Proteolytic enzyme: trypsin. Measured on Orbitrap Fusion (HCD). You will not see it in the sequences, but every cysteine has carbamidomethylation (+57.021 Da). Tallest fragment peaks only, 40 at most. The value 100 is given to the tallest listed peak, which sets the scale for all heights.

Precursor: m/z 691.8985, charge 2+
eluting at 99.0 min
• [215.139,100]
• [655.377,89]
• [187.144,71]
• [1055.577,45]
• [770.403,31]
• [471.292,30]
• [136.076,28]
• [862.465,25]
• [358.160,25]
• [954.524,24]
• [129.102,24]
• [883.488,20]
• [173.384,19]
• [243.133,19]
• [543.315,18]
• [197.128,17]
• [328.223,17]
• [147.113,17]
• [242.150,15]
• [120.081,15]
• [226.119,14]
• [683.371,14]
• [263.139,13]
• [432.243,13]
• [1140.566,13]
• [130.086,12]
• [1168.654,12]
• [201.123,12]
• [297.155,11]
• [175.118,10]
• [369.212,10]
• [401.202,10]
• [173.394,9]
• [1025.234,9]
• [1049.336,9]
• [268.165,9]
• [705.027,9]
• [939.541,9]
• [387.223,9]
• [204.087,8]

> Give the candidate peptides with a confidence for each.
TLITAIDPSPQVK, 99%

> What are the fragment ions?
b2 (215.139) | y6 (655.377) | a2 (187.144) | y10 (1055.577) | y7 (770.403) | y4 (471.292) | y9 (954.524) | y1-18 (129.102) | y8 (883.488) | b2-18 (197.128) | b3 (328.223) | y1 (147.113) | internal PQ (226.119) | y1-17 (130.086) | y11 (1168.654) | internal TAID (401.202)

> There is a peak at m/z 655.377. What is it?
m/z 655.377: y6, the last 6 residues (PSPQVK), charge 1+.